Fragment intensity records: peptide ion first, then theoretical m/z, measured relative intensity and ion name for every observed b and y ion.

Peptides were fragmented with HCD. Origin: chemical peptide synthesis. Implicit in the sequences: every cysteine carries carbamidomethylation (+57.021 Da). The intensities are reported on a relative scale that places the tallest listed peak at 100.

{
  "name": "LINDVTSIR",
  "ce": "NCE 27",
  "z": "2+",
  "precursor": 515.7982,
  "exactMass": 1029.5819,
  "ms2": [[175.119, 2, "y1"], [227.175, 21, "b2"], [341.218, 3, "b3"], [375.235, 3, "y3"], [402.714, 2, "y7++"], [456.245, 4, "b4"], [459.256, 4, "y8++"], [476.283, 18, "y4"], [555.314, 1, "b5"], [575.351, 12, "y5"], [690.378, 15, "y6"], [804.421, 100, "y7"], [917.505, 7, "y8"]]
}

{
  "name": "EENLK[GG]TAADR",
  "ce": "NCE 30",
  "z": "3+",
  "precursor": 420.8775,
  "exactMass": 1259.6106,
  "ms2": [[175.119, 31, "y1"], [259.092, 5, "b2"], [267.138, 3, "y5++"], [290.146, 9, "y2"], [361.183, 48, "y3"], [364.682, 1, "b5++"], [373.135, 10, "b3"], [388.206, 10, "y6++"], [415.206, 5, "b6++"], [432.220, 64, "y4"], [444.749, 3, "y7++"], [486.219, 4, "b4"], [533.268, 100, "y5"], [775.406, 5, "y6"]]
}

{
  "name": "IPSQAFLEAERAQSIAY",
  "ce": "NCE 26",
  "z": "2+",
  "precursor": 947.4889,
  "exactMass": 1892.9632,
  "ms2": [[182.081, 8, "y1"], [211.144, 15, "b2"], [253.118, 25, "y2"], [298.176, 9, "b3"], [426.235, 18, "b4"], [453.234, 11, "y4"], [497.272, 37, "b5"], [644.340, 32, "b6"], [699.357, 19, "y12++"], [721.375, 31, "b13++"], [757.424, 19, "b7"], [764.891, 92, "b14++"], [808.431, 21, "y7"], [821.433, 93, "b15++"], [856.952, 100, "b16++"], [886.467, 17, "b8"], [890.947, 53, "y16++"], [937.474, 16, "y8"], [957.504, 11, "b9"], [1008.511, 45, "y9"], [1137.553, 57, "y10"], [1242.648, 14, "b11"], [1250.638, 47, "y11"], [1313.685, 10, "b12"], [1397.706, 44, "y12"], [1441.743, 13, "b13"], [1468.743, 30, "y13"], [1596.802, 8, "y14"], [1683.834, 18, "y15"]]
}

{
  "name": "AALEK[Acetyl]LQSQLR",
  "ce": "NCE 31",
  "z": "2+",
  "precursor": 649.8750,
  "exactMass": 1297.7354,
  "ms2": [[143.081, 10, "b2"], [175.119, 15, "y1"], [256.166, 22, "b3"], [288.203, 15, "y2"], [385.208, 11, "b4"], [416.262, 12, "y3"], [457.775, 11, "y7++"], [503.294, 59, "y4"], [522.296, 5, "y8++"], [555.314, 17, "b5"], [578.838, 11, "y9++"], [631.352, 80, "y5"], [668.398, 9, "b6"], [744.436, 100, "y6"], [796.456, 3, "b7"], [914.542, 71, "y7"], [1043.584, 56, "y8"], [1156.668, 11, "y9"]]
}

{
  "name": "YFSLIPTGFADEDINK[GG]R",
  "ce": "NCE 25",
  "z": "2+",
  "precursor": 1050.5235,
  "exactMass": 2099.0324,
  "ms2": [[175.119, 1, "y1"], [311.139, 6, "b2"], [398.171, 11, "b3"], [511.255, 23, "b4"], [531.300, 2, "y3"], [624.339, 19, "b5"], [644.384, 3, "y4"], [738.857, 39, "y12++"], [759.411, 2, "y5"], [795.400, 8, "y13++"], [851.942, 1, "y14++"], [888.453, 4, "y6"], [895.458, 3, "y15++"], [1003.480, 3, "y7"], [1074.517, 5, "y8"], [1221.586, 2, "y9"], [1278.607, 4, "y10"], [1379.655, 2, "y11"], [1476.708, 100, "y12"], [1589.792, 3, "y13"]]
}